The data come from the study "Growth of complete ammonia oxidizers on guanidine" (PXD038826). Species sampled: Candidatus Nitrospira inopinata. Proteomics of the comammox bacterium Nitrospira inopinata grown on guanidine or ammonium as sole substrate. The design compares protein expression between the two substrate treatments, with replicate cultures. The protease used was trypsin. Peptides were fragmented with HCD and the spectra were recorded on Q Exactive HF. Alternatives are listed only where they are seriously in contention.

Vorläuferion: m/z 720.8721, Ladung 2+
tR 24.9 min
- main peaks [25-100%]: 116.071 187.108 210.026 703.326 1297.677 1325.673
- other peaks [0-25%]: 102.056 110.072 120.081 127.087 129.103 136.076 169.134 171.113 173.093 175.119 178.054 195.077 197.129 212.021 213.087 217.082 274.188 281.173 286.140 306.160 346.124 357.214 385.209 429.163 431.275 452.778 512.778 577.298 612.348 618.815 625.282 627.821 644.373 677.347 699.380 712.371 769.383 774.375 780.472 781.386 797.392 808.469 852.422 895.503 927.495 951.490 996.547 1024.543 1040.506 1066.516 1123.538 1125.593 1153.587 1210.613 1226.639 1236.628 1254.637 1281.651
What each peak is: 116.071 y1, 187.108 y2, 171.113 b2, 286.140 b3, 385.209 b4, 612.348 b6, 808.469 b8, 895.503 b9, 1024.543 b10, 512.778 b10^2, 1153.587 b11, 577.298 b11^2, 1254.637 b12, 627.821 b12^2, 1325.673 b13, 1236.628 b12-H2O, 618.815 b12-H2O^2, 357.214 a4, 780.472 a8, 996.547 a10, 1125.593 a11, 1226.639 a12, 1297.677 a13, 169.134 int(PV-CO), 173.093 int(TA), 197.129 int(PV), 217.082 int(SE), 346.124 int(SEE), 102.056 immonium E
Suggested sequence: LGDVARPVSEETAP - high, 99%
PTMs: none
Formula: C61H101N17O23
Precursor mass error: +2.8 ppm
Explained intensity: 56%
Cleavage: one end was not made by the enzyme